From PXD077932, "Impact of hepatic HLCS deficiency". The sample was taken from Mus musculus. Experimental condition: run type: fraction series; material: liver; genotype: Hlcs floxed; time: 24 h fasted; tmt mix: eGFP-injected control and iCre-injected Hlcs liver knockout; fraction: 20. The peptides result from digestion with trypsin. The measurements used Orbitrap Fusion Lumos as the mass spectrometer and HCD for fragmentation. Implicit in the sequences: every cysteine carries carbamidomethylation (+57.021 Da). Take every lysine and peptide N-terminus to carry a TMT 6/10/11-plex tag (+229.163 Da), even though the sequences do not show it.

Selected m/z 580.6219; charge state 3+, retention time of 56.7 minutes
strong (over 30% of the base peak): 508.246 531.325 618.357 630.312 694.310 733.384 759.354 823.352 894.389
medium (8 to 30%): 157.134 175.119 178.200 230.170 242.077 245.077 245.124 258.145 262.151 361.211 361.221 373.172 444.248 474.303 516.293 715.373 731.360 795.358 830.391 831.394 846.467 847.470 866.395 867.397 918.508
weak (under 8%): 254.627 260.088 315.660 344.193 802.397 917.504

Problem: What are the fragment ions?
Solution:
175.119  y1 +R
262.151  y2 +S
361.221  y3 +V
474.303  y4 +L
531.325  y5 +G
618.357  y6 +S
733.384  y7 +D
846.467  y8 +L
917.504  y9 +A
361.211  b1 +M
508.246  b2 +M[Oxidation]
694.310  b4 +AD
823.352  b5 +E
894.389  b6 +A
245.124  y2-17
344.193  y3-17
715.373  y7-18
444.248  b2-64
630.312  b4-64
759.354  b5-64
830.391  b6-64
795.358  a5
866.395  a6
242.077  internal DSG-18
245.077  internal DE
258.145  internal SGL
260.088  internal DSG
373.172  internal LDSG
230.170  intact tag
831.394  b6-64+i
847.470  y8+i
867.397  a6+i

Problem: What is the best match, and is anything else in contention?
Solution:
- MM[Oxidation]ADEALDSGLVSR (confidence 98%)